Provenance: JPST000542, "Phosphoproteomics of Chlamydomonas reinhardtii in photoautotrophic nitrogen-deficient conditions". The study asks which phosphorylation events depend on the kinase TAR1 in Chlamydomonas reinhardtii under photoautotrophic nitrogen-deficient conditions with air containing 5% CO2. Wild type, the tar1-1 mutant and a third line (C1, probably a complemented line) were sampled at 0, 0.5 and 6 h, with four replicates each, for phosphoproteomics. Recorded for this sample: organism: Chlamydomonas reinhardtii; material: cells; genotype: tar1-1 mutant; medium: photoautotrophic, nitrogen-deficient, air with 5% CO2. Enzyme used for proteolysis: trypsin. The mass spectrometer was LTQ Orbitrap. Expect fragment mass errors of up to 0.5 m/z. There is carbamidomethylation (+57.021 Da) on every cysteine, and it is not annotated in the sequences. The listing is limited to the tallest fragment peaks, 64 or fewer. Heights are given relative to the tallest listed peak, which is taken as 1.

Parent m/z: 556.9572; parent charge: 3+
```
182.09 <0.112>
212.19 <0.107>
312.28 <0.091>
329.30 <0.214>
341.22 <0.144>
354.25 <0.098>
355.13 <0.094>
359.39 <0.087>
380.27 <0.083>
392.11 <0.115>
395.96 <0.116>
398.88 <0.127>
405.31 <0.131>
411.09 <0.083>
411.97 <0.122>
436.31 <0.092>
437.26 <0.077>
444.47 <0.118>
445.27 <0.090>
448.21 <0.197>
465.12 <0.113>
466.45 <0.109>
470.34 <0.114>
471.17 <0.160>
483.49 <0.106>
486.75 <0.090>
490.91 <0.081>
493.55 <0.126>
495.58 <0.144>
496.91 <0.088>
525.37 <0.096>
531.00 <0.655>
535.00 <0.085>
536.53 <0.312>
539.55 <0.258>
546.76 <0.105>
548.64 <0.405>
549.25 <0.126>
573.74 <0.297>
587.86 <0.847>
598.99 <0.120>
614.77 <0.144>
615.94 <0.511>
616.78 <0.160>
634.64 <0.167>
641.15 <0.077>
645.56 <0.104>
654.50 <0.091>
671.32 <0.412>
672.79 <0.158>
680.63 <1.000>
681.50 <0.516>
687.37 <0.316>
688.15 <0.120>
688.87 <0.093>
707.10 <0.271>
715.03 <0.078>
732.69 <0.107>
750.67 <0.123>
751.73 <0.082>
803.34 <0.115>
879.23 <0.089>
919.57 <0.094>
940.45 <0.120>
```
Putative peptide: AAS(ph)EGLPGRPKPVPGR
Probability: 99%
Theoretical neutral mass: 1667.8509 Da; Explained intensity: 37%; Backbone bonds with an ion: 7 of 15
Peaks accounted for: y13++ 680.63 | y11++ 587.86 | y10++ 531.00 | y12++ 615.94 | b13++ 671.32 | y3+ 329.30 | b4-H3PO4+ 341.22 | y15-H3PO4++ or y7+ 750.67 | b3-H3PO4+ 212.19 | y5+ 525.37 | b9+ 919.57 | y14-H3PO4++ 715.03